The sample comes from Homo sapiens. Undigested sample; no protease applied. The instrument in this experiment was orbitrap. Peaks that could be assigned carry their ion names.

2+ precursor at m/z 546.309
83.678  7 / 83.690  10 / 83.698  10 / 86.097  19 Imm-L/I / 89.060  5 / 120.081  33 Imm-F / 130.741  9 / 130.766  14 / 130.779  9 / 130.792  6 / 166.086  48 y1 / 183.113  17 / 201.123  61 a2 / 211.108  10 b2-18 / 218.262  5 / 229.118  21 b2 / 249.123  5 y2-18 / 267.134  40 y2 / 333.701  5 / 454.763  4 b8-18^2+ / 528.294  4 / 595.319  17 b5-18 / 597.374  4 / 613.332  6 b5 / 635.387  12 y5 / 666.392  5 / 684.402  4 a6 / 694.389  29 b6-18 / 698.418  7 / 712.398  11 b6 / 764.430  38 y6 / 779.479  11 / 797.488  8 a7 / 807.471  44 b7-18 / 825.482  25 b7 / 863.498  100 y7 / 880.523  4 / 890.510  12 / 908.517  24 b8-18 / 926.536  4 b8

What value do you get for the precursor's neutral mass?
M = (m/z − 1.00728) × 2 = 1090.603 Da.

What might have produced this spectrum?
EVVERVLTF
ID confidence: secure
Other possibilities: -

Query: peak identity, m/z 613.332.
That peak, m/z 613.332, is b5: the first 5 residues (EVVER), charge 1+.

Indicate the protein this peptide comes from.
F-box only protein 22 (FBXO22, Q8NEZ5), residues 28 to 36.